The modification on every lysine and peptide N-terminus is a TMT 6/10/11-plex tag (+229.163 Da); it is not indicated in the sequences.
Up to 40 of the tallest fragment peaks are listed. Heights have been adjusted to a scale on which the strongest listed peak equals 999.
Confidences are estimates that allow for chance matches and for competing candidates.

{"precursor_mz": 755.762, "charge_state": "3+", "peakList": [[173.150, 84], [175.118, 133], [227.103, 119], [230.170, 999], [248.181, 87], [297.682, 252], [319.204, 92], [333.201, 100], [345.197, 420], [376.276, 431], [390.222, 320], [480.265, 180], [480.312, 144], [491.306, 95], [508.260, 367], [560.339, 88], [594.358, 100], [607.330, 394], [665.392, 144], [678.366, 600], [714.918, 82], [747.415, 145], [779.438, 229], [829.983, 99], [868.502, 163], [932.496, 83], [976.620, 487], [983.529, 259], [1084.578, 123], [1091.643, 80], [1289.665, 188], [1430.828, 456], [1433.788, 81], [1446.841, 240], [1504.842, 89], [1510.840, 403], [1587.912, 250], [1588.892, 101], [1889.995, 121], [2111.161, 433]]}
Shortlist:
1. DYVAPTANLDQKDK	0.99
Modified residues: only the fixed ones
Calculated mass: 2264.2621 Da
Explained intensity: 52%
Bond coverage: 8 of 13
Precursor neutral mass: 2264.264 Da
Annotated peaks: {"376.276": "y_1", "491.306": "y_2", "976.620": "y_4", "1091.643": "y_5", "1587.912": "y_10", "829.983": "y_11²⁺", "345.197": "b_1", "508.260": "b_2", "607.330": "b_3", "678.366": "b_4", "1289.665": "b_10", "1889.995": "b_13", "594.358": "y_6-NH3²⁺", "480.265": "a_2", "230.170": "whole tag"}

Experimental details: Species sampled: Canis lupus familiaris. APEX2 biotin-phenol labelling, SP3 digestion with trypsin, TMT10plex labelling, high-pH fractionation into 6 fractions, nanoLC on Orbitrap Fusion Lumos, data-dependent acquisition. Sample conditions: strain: MDCK-II. The proteins were cleaved with trypsin. Run on Orbitrap Fusion Lumos.